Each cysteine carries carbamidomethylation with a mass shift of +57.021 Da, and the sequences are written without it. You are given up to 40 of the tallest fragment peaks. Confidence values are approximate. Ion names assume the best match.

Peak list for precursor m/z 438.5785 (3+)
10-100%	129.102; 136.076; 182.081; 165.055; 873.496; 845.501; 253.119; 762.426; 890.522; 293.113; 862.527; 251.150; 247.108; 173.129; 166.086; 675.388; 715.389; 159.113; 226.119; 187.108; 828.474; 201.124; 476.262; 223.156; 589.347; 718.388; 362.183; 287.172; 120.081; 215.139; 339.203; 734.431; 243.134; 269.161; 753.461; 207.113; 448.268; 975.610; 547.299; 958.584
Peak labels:
y(1) +Y	182.081
b(7)	753.461
b(8) +H	890.522
y(2)-H2O	293.113
b(8)-NH3	873.496
a(8)	862.527
int SKA-H2O	269.161
int SKA	287.172
int PQL	339.203
int PQLH	476.262
int PQLHL	589.347
int PQLHLE	718.388
imm Y	136.076
Proposed peptide: KSKAPQLHLEY - highly likely, 90%
Mods: none | Calculated monoisotopic mass: 1312.7139 Da | Intensity explained: 38% | Source protein: Casein kinase I gamma (csnk-1, Q8WQ99) | Protein's organism: Caenorhabditis elegans | Precursor neutral mass: 1312.714 Da

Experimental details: Taxon: Caenorhabditis elegans. Sample conditions: strain: syp-4::ha(ie29); gfp::cosa-1(meIs8); genotype: HA-tagged SYP-4, GFP-tagged COSA-1; material: meiotic nuclei from germline; time: young adult (48 hours after L1); medium: peptone-enriched nematode growth medium with E. coli OP50; treatment: bait: anti-HA antibody (SYP-4::HA); extract: anti-HA immunoprecipitation, in-gel digestion. Proteolytic enzyme: chymotrypsin.